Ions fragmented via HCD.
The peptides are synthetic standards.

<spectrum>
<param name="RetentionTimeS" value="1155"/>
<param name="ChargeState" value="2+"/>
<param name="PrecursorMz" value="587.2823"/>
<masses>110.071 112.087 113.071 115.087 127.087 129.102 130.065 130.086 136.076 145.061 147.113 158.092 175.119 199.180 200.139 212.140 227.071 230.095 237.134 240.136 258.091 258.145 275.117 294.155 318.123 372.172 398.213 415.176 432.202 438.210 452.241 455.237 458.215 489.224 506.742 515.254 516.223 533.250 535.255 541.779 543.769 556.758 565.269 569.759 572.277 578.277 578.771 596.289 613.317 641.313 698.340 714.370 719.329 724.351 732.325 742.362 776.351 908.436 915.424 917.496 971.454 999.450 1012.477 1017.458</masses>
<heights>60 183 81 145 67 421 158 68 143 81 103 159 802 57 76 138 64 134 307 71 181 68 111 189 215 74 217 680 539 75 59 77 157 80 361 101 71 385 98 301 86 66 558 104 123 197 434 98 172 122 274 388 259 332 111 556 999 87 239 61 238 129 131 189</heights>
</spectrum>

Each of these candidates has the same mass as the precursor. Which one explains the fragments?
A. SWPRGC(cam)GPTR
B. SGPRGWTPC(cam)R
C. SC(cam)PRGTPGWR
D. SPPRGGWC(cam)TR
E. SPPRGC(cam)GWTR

The answer is SGPRGWTPC(cam)R, option B.

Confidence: high
Marked peaks: 112.087 (immonium R-17); 145.061 (b2); 158.092 (y1-17); 175.119 (y1); 230.095 (int PC(cam)-28); 258.091 (int PC(cam)); 318.123 (y2-17); 398.213 (b4); 415.176 (y3-17); 432.202 (y3); 438.210 (b5-17); 455.237 (b5); 458.215 (y7-17^2); 506.742 (y8-17^2); 515.254 (y8^2); 516.223 (y4-17); 533.250 (y4); 535.255 (y9-17^2); 543.769 (y9^2); 578.277 (parent-18^2); 578.771 (parent-17^2); 613.317 (a6); 641.313 (b6); 714.370 (a7); 719.329 (y5); 724.351 (b7-18); 742.362 (b7); 776.351 (y6); 915.424 (y7-17); 971.454 (a9); 999.450 (b9); 1012.477 (y8-17)